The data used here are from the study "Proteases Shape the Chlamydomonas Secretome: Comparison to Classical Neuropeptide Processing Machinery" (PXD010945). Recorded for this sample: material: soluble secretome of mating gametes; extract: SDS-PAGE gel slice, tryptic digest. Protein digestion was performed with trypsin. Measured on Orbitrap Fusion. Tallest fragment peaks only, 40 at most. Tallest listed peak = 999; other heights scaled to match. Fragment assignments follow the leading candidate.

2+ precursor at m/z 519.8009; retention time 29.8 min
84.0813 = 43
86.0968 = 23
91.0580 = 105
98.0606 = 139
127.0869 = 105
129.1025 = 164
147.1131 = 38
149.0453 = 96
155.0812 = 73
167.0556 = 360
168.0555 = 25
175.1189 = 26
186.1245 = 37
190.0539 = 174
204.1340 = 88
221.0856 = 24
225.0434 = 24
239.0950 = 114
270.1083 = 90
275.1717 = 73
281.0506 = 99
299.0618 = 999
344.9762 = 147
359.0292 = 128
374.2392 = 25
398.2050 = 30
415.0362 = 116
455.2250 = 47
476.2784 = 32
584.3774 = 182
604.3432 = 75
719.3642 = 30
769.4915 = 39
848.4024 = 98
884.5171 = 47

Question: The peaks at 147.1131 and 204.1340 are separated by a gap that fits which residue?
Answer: Taking the difference yields 57.0209, in agreement with glycine (G), residue mass 57.0215.

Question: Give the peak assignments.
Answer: 147.1131 y1, 204.1340 y2, 275.1717 y3, 374.2392 y4, 584.3774 y6, 769.4915 y8, 884.5171 y9, 155.0812 b2, 270.1083 b3, 455.2250 b5, 129.1025 y1-H2O, 186.1245 y2-H2O, 127.0869 a2, 398.2050 internal-PDGK, 84.0813 imm K-NH3, 86.0968 imm L/I

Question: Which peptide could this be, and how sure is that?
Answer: GPDGKPLVAGK, 99%

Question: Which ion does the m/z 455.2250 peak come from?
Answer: m/z 455.2250 is due to b5, that is, the first 5 residues (GPDGK), charge 1+.